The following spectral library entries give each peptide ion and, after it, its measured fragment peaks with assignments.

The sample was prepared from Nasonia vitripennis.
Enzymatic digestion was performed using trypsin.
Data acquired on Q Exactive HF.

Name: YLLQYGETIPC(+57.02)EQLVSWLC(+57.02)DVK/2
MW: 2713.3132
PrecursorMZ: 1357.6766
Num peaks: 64
242.15 8 internal LQ
246.18 4 y2
249.16 11 a2
277.15 20 b2
292.13 3 internal QY
355.23 5 internal LLQ
360.19 4
361.21 3 y3
387.13 3 internal PC(+57.02)E
390.24 7 b3
405.21 5 internal LQY
407.27 4
433.17 3
440.22 3
473.28 7
478.19 3 internal QYGE
515.19 6 internal PC(+57.02)EQ
518.30 10 b4
521.24 10 y4
546.25 4
561.23 3
564.27 3
586.36 5
628.27 7 internal PC(+57.02)EQL
634.32 11 y5
636.33 4
653.37 3 a5
657.29 3
674.31 5
681.36 7 b5
692.32 3
727.34 12 internal PC(+57.02)EQLV
787.39 4
805.41 3
814.38 4
820.40 12 y6
840.41 3
867.43 5 b7
907.43 34 y7
935.49 3
950.46 13 b8-H2O
968.47 8 b8
1000.45 3
1006.50 10 y8
1063.54 8 b9-H2O
1081.55 5 b9
1113.54 4
1119.59 6 y9
1247.65 4 y10
1376.69 3 y11
1388.60 8
1487.66 4
1616.75 5 y13-NH3
1633.77 100 y13
1746.86 8 y14
1831.95 6
1832.94 4
1847.92 7 y15
1848.91 10
1977.95 3
2033.97 10 y17
2034.97 14 y17 13C
2197.06 4 y18
2198.05 7 y18 13C
Confidence: 90%